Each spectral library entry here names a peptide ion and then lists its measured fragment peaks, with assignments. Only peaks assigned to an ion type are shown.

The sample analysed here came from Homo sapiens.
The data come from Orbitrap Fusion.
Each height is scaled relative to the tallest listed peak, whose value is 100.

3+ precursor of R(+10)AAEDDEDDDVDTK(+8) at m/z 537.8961
-----
137.116 ... 13 = y1-H2O
155.127 ... 13 = y1
217.081 ... 9 = DT internal
231.061 ... 18 = DD internal
238.159 ... 9 = y2-H2O
245.076 ... 12 = ED internal
256.174 ... 59 = y2
309.190 ... 30 = b3
346.087 ... 10 = DDD internal
371.201 ... 36 = y3
410.236 ... 10 = a4
438.232 ... 41 = b4
470.269 ... 20 = y4
535.246 ... 14 = b5-H2O
553.259 ... 57 = b5
585.296 ... 27 = y5
640.301 ... 11 = a6
650.271 ... 18 = b6-H2O
668.285 ... 100 = b6
700.322 ... 34 = y6
797.330 ... 25 = b7
815.347 ... 47 = y7
-----
Estimated confidence: 99%

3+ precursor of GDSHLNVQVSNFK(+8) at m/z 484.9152
-----
120.080 ... 88 = immonium F
137.116 ... 65 = y1-H2O
302.198 ... 63 = y2
397.151 ... 43 = b4
503.267 ... 75 = y4
602.341 ... 100 = y5
624.274 ... 61 = b6
713.377 ... 68 = y6-NH3
723.358 ... 61 = b7
-----
Estimated confidence: 99%

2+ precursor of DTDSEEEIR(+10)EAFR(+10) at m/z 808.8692
-----
120.081 ... 9 = immonium F
185.127 ... 42 = y1
189.087 ... 13 = a2
199.071 ... 17 = b2-H2O
217.083 ... 24 = b2
314.099 ... 13 = b3-H2O
332.109 ... 9 = b3
403.233 ... 18 = y3
406.238 ... 21 = y6(2+)
470.759 ... 11 = y7(2+)
532.273 ... 11 = y4
535.282 ... 15 = y8(2+)
634.317 ... 9 = y10-H2O(2+)
643.320 ... 100 = y10(2+)
751.357 ... 80 = y12(2+)
799.865 ... 19 = parent-H2O(2+)
800.360 ... 33 = parent-NH3(2+)
-----
Estimated confidence: 99%